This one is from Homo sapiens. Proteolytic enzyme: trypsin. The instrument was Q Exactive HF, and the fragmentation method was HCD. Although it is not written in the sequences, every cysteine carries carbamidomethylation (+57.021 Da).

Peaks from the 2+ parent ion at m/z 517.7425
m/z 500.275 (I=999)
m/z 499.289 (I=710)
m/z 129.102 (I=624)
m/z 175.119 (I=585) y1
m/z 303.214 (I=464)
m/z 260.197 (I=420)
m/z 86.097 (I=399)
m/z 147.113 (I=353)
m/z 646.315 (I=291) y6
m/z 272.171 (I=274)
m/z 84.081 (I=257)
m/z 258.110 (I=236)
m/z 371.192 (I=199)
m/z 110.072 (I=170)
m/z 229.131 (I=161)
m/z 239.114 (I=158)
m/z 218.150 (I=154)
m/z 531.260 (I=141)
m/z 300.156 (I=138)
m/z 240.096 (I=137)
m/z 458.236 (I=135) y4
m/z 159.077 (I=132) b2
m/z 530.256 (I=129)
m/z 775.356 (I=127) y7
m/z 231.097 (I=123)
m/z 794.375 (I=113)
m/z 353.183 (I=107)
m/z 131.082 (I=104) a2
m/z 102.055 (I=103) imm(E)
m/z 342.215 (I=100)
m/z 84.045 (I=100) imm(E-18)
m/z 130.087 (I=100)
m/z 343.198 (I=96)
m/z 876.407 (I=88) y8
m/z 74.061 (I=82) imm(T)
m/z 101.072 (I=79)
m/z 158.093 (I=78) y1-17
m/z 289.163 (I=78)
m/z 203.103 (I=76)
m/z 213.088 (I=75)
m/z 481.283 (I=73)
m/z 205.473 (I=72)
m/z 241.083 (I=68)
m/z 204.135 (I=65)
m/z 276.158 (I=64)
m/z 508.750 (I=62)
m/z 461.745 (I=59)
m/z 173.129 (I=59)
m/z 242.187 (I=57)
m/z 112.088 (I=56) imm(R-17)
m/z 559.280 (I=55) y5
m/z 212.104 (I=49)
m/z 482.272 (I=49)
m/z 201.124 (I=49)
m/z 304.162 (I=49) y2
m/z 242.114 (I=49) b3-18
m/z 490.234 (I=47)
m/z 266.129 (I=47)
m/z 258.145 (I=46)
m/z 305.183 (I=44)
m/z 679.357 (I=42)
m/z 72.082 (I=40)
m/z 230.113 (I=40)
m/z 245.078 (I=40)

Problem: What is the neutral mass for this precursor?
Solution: Result 1033.470 Da; calc: (m/z − 1.00728) × 2.

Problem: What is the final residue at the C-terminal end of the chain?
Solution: It is arginine (R).

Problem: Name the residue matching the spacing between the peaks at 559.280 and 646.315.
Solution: Spacing 87.035 -> serine (S), residue mass 87.032.

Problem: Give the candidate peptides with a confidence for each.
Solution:
1) SATESTPGER (prob. 0.99)

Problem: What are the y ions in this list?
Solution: y1, y2, y4, y5, y6, y7 and y8.